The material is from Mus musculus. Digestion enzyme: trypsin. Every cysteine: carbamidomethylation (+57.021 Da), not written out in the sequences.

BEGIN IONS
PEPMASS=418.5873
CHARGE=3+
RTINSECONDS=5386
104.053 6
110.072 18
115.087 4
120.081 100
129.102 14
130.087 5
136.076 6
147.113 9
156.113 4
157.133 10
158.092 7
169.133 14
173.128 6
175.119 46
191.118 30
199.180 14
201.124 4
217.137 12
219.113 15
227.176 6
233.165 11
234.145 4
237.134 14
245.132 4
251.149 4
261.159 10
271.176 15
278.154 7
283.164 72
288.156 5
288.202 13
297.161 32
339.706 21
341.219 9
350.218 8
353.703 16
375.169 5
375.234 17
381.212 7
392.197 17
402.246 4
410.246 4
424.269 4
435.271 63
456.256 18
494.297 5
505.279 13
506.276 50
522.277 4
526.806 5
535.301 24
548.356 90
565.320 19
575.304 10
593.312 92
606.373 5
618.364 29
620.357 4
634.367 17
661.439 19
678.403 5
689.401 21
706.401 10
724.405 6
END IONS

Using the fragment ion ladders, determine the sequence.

Converting the precursor at m/z 418.5873 (3+) to neutral mass gives 1252.740 Da.

The y-ion series, read from the C-terminus, with a start of 19.018 (water plus a proton):
y1 175.119: +156.101 = R
y2 288.202: +113.083 = L/I
y3 435.271: +147.069 = F
y4 548.356: +113.085 = L/I
y5 661.439: +113.083 = L/I
MH+ exceeds the last y ion by 592.31, corresponding to an open gap

b series, N-terminal residue first, counted from a proton (1.007):
b? 456.256: +455.249 = an open gap
b? 593.312: +137.056 = H
b? 706.401: +113.089 = L/I

The steps fix [455.249 Da]HLLFLR, where a mass stands for residues that they leave open. L = Leu or Ile.

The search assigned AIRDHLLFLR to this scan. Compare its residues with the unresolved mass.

The gap of 455.249 is AIRD, calculated 455.249.
The whole peptide comes to 1252.740 Da, against 1252.740 measured.

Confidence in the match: near certain, 99%
Peaks accounted for: imm. H 110.07; imm. F 120.08; a2+ 157.13; y1-NH3+ 158.09; y1+ 175.12; int(LL-CO) 199.18; int(LL) 227.18; int(LF-CO) 233.17; int(HL) 251.15; int(LF) 261.16; y2-NH3+ 271.18; b5-H2O++ 288.16; y2+ 288.20; b5++ 297.16; b6++ 353.70; b7++ 410.25; y3+ 435.27; b4+ 456.26; int(IRDH) 522.28; y8-NH3++ 526.81; y4+ 548.36; a5+ 565.32; b5-H2O+ 575.30; b5+ 593.31; y5+ 661.44; a6+ 678.40; b6+ 706.40
Another precursor seems to contribute: FALINMK (2+), giving y1+ 147.11; b2+ 219.11; y2+ 278.15; y3+ 392.20; y4+ 505.28; y5+ 618.36; y6+ 689.40